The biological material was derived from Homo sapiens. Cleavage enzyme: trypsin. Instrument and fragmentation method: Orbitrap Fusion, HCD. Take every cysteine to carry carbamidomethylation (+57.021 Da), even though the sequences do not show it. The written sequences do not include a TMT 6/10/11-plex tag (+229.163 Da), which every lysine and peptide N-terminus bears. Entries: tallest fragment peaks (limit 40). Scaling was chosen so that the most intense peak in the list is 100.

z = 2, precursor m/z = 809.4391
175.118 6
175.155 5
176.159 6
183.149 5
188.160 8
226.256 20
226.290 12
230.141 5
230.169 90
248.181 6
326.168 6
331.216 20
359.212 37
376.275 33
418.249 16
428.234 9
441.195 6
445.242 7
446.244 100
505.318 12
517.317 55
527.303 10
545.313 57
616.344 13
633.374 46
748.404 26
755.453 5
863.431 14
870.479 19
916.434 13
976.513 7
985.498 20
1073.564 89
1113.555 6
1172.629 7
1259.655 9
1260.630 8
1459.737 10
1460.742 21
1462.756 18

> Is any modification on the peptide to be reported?
Negative.

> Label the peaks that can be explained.
230.17: intact tag | 326.17: int PLD | 331.22: a_1 | 359.21: b_1 | 376.28: y_1 | 418.25: a_2 | 428.23: b_2-H2O | 441.20: int PLDD | 446.24: b_2 | 505.32: y_2 | 517.32: a_3 | 527.30: b_3-H2O | 545.31: b_3 | 616.34: y_3-NH3 | 633.37: y_3 | 748.40: y_4 | 755.45: b_5 | 863.43: y_5 | 870.48: b_6 | 976.51: y_6 | 985.50: b_7 | 1073.56: y_7 | 1113.56: b_8 | 1172.63: y_8 | 1259.66: y_9

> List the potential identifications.
ESVPLDDQEK
Match probability: 99%

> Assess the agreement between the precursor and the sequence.
With a calculated m/z of 809.4404, the error comes to -1.6 ppm.

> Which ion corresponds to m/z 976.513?
The identity of the m/z 976.513 peak is y_6: the last 6 residues (LDDQEK), charge 1+.